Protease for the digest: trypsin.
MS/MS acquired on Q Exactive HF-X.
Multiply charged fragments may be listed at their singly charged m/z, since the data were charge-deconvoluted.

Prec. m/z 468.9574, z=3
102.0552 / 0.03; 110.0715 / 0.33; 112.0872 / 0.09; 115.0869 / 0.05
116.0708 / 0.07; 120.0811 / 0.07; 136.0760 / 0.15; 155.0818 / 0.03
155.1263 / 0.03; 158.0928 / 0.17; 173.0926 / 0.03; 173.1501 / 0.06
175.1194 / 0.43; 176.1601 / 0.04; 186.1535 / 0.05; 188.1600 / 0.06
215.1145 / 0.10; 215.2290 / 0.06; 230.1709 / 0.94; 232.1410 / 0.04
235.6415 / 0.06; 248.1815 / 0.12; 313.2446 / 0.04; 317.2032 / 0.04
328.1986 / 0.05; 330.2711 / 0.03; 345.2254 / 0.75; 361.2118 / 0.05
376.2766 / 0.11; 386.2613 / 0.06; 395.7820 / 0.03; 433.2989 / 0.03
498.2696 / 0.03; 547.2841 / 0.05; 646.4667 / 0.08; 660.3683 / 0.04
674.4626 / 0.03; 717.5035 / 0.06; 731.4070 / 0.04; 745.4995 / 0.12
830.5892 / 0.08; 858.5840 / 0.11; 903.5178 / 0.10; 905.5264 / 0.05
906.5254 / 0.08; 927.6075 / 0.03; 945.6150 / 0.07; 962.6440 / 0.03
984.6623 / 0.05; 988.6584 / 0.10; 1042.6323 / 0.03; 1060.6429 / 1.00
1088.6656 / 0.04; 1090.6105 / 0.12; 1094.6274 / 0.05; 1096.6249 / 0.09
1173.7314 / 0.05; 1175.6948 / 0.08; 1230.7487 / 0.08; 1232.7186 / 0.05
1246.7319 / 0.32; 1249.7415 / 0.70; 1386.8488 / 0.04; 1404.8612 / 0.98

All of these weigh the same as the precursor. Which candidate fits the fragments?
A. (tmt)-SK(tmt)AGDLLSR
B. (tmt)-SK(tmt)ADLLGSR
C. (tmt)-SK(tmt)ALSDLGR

Choice C, (tmt)-SK(tmt)ALSDLGR.

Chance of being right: 99%
Matched peaks: 1060.6429 -> b6, 1404.8612 -> precursor, 230.1709 -> intact tag, 345.2254 -> y3, 175.1194 -> y1, 158.0928 -> y1-NH3, 745.4995 -> b3, 858.5840 -> b4, 215.1145 -> y2-NH3, 112.0872 -> immonium R-NH3, 830.5892 -> a4, 1230.7487 -> b8, 646.4667 -> a2, 945.6150 -> b5, 717.5035 -> a3, 328.1986 -> y3-NH3, 547.2841 -> y5, 1173.7314 -> b7, 1088.6656 -> y8, 317.2032 -> b1, 232.1410 -> y2, 660.3683 -> y6, 731.4070 -> y7, 1042.6323 -> b6-H2O, 674.4626 -> b2, 927.6075 -> b5-H2O